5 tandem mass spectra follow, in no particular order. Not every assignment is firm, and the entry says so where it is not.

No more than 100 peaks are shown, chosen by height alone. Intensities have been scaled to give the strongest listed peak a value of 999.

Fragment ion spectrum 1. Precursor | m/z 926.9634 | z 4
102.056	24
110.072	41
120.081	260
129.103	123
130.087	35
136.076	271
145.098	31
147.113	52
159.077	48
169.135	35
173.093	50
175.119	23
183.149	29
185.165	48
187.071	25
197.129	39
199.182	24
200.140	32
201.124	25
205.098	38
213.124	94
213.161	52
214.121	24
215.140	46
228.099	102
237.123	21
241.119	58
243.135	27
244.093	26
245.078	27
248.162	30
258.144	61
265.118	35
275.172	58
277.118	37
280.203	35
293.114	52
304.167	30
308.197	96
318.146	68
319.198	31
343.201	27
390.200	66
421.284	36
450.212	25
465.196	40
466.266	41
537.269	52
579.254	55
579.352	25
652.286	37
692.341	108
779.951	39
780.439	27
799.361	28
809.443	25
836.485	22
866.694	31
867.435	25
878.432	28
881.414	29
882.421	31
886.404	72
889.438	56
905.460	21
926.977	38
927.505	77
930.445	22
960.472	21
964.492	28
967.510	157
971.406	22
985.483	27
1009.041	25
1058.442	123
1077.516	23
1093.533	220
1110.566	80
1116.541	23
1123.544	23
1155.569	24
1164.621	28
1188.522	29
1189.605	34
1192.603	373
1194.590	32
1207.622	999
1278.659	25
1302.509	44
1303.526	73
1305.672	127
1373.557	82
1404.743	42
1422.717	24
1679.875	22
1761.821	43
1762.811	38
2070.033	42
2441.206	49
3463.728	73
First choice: ATYEFFNNEGFVKVDPPILTGSAPE(me)GTTELFATK
Conf.: 0.40
Alternatives: none found
Assigned peaks: 147.113 is y1; 248.162 is y2; 319.198 is y3; 466.266 is y4; 579.352 is y5; 809.443 is y7; 967.510 is y9; 1110.566 is y10; 1207.622 is y11; 1278.659 is y12; 1422.717 is y14; 173.093 is b2; 465.196 is b4; 1761.821 is b15; 881.414 is b15^2+; 129.103 is y1-H2O; 130.087 is y1-NH3; 1093.533 is y10-NH3; 1189.605 is y11-H2O; 318.146 is b3-H2O; 1303.526 is b11-NH3; 145.098 is a2; 159.077 is internal TG; 187.071 is internal EG; 197.129 is internal LT-H2O; 205.098 is internal GF; 213.124 is internal PE(me)-CO; 215.140 is internal LT; 237.123 is internal TY-CO; 241.119 is internal PE(me); 243.135 is internal EL; 244.093 is internal NE; 265.118 is internal TY; 277.118 is internal EF; 293.114 is internal YE; 304.167 is internal GFV; 308.197 is internal PPI; 343.201 is internal KVD; 390.200 is internal ELF; 421.284 is internal PPIL; 102.056 is immonium E; 120.081 is immonium F; 136.076 is immonium Y; 1762.811 is b15 M+1

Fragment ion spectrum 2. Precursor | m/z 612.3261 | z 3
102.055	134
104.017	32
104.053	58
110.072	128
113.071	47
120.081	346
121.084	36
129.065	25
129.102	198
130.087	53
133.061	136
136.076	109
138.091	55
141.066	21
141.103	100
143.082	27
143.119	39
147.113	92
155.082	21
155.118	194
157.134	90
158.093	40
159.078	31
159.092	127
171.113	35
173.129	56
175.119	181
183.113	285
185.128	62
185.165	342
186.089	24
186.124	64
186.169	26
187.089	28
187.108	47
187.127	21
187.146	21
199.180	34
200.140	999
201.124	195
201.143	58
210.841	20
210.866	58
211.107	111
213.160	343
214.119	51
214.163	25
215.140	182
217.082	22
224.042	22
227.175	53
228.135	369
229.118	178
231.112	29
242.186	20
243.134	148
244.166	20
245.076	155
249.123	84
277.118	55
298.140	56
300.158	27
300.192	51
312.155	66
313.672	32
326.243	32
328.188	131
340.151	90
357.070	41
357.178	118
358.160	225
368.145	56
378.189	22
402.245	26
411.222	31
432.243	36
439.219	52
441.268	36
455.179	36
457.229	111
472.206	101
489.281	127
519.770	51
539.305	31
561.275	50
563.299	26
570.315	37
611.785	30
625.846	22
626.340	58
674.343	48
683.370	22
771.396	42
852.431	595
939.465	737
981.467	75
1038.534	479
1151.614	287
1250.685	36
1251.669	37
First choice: no peptide assigned

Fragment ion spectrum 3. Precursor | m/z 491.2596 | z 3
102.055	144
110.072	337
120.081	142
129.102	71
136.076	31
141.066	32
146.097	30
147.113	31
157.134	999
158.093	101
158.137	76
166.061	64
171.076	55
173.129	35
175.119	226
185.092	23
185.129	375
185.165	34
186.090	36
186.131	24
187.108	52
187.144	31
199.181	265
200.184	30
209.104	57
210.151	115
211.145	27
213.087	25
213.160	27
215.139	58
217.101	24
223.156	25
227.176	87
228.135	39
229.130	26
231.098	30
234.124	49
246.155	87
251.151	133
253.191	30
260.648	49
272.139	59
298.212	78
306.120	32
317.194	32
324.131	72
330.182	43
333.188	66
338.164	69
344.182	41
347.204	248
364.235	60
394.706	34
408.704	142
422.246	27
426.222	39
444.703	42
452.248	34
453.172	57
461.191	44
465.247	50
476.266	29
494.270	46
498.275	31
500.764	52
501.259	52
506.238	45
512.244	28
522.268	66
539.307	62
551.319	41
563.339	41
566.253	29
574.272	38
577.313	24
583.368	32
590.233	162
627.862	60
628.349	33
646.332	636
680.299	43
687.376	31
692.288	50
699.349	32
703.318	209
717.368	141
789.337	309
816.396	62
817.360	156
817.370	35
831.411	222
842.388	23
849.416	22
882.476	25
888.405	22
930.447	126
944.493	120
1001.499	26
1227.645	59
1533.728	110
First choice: LKMPLVPDEDGTR with an M+1 precursor
Conf.: 0.70
Alternatives: none found
Assigned peaks: 175.119 is y1; 333.188 is y3; 692.288 is y6; 789.337 is y7; 888.405 is y8; 444.703 is y8^2+; 1001.499 is y9; 583.368 is b5; 158.093 is y1-NH3; 102.055 is immonium E

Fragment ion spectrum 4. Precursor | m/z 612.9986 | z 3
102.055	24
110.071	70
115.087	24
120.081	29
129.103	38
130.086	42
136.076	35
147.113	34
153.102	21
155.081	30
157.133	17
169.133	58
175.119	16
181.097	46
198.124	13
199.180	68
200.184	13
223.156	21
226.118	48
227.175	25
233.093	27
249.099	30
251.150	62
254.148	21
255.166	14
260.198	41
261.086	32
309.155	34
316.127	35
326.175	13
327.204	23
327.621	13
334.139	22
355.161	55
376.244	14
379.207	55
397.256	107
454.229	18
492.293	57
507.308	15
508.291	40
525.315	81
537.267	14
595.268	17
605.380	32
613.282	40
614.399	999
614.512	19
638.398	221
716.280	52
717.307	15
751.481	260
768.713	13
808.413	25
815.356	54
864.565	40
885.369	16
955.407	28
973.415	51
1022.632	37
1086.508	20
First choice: D(-h2o)YTPQEVSAIILQHLK
Conf.: 0.80
Alternatives: none found
Assigned peaks: 147.113 is y1; 260.198 is y2; 397.256 is y3; 525.315 is y4; 638.398 is y5; 751.481 is y6; 376.244 is y6^2+; 864.565 is y7; 1022.632 is y9; 261.086 is b2; 716.280 is b6; 815.356 is b7; 973.415 is b9; 1086.508 is b10; 129.103 is y1-H2O; 130.086 is y1-NH3; 508.291 is y4-NH3; 885.369 is b8-NH3; 955.407 is b9-H2O; 233.093 is a2; 334.139 is a3; 198.124 is internal PQ-CO; 199.180 is internal II-CO; 223.156 is internal HL-CO; 226.118 is internal PQ; 227.175 is internal II; 251.150 is internal HL; 355.161 is internal PQE; 379.207 is internal LQH; 454.229 is internal PQEV; 492.293 is internal ILQH; 102.055 is immonium E; 110.071 is immonium H; 136.076 is immonium Y; 200.184 is internal II-CO M+1

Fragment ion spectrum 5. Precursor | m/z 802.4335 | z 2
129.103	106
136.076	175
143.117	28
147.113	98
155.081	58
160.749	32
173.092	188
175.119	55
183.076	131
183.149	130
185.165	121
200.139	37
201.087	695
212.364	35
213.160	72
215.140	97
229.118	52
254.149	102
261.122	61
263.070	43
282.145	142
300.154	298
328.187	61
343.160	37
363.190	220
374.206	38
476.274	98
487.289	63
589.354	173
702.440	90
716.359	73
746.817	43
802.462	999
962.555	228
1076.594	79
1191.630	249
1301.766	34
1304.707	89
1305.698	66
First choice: EAVLDNPYILITDK
Conf.: 0.99
Alternatives: none found
Formula: C73H118N16O24
Error: +1.2 ppm
Intensity explained: 68%
Specificity: one end was not made by the enzyme
Assigned peaks: 147.113 is y1; 363.190 is y3; 476.274 is y4; 589.354 is y5; 702.440 is y6; 962.555 is y8; 1076.594 is y9; 1191.630 is y10; 1304.707 is y11; 201.087 is b2; 300.154 is b3; 129.103 is y1-H2O; 183.076 is b2-H2O; 282.145 is b3-H2O; 173.092 is a2; 185.165 is internal VL-CO; 213.160 is internal VL; 215.140 is internal IT; 229.118 is internal LD; 261.122 is internal PY; 328.187 is internal VLD; 343.160 is internal LDN; 374.206 is internal PYI; 487.289 is internal PYIL; 136.076 is immonium Y

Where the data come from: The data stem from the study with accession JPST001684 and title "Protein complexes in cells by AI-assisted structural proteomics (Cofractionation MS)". The material is from Bacillus subtilis subsp. subtilis str. 168. The study maps protein–protein interactions in Bacillus subtilis by combining in-cell crosslinking MS, co-fractionation MS and AlphaFold-Multimer structure prediction. In this co-fractionation dataset, lysates of cells crosslinked in vivo with DSSO and of untreated cells (three replicates each) were separated by size exclusion chromatography and fractions analysed by label-free LC-MS/MS to compare co-elution profiles. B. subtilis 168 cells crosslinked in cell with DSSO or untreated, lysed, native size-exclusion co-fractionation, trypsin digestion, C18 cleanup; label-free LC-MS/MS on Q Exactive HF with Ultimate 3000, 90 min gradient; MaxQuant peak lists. Protein digestion was performed with trypsin.